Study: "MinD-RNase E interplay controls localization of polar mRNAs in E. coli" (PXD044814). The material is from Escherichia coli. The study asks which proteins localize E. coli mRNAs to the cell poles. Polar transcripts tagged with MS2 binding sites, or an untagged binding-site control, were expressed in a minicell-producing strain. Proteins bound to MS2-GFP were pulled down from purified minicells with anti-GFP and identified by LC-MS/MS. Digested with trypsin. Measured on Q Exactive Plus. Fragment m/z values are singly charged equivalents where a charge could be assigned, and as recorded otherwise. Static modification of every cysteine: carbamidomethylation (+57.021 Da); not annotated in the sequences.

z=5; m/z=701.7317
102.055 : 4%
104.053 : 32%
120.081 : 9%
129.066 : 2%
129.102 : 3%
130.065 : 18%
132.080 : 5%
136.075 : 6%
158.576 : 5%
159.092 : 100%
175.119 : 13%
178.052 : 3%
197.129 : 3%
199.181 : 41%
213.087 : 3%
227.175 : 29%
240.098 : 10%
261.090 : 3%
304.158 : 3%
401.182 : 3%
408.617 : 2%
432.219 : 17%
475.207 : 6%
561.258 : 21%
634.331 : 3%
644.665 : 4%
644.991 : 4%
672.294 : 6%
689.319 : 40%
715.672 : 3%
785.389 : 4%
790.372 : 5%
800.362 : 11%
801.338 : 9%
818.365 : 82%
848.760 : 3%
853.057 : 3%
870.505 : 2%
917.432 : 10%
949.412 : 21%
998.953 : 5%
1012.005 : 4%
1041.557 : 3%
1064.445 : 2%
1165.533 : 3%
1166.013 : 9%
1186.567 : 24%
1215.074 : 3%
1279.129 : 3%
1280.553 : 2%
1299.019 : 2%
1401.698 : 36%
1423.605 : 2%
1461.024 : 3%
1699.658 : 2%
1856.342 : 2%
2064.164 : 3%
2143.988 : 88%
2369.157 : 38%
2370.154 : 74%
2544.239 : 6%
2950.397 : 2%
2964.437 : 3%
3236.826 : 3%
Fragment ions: 102.06 E immonium | 104.05 M immonium | 120.08 F immonium | 129.07 internal GA | 136.08 Y immonium | 159.09 W immonium | 175.12 y1 | 199.18 a2 | 227.18 b2 | 261.09 internal ME | 304.16 y2 | 432.22 y3 | 475.21 y7++ | 561.26 y4 | 672.29 y5-NH3 | 689.32 y5 | 800.36 y6-H2O | 801.34 y6-NH3 | 818.37 y6 | 949.41 y7 | 1012.01 b19++ | 2370.15 b22
Sequence: ILFYTGVNHKIGEVHDGAATMDWMEQEQER
Confidence in the match: strong, 90%
Competing matches: none close
Mods: none | Chemical formula: C153H230N42O49S2 | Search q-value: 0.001 | Species: Escherichia coli | Measured neutral mass: 3503.622 Da | Order taken from the database: F3-A19, T20-D22